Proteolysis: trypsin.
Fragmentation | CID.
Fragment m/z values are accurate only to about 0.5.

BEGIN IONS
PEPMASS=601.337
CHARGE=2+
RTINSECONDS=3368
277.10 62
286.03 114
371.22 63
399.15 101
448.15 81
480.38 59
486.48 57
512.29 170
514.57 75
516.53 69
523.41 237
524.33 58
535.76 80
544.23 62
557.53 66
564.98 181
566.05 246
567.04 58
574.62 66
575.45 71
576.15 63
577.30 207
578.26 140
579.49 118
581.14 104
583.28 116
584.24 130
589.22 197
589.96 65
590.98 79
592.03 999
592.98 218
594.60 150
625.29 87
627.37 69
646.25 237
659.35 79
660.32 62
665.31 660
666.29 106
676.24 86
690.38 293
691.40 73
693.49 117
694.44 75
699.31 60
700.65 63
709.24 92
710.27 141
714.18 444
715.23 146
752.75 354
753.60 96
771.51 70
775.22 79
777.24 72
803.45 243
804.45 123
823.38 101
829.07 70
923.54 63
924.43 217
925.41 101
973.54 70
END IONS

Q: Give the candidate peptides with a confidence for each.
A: IGDILLEEATK [0.99]

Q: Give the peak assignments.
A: [(286.03, "b3"), (371.22, "a4"), (399.15, "b4"), (448.15, "y4"), (512.29, "b5"), (577.30, "y5"), (592.03, "precursor-H2O++"), (625.29, "b6"), (690.38, "y6"), (691.40, "y6 isotope"), (803.45, "y7"), (804.45, "y7 isotope")]

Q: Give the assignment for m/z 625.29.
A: The signal at m/z 625.29 is annotated b6: the first 6 residues (IGDILL), charge 1+.

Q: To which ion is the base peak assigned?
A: The ion observed at m/z 592.03 is precursor-H2O++. It represents the whole peptide after loss of water.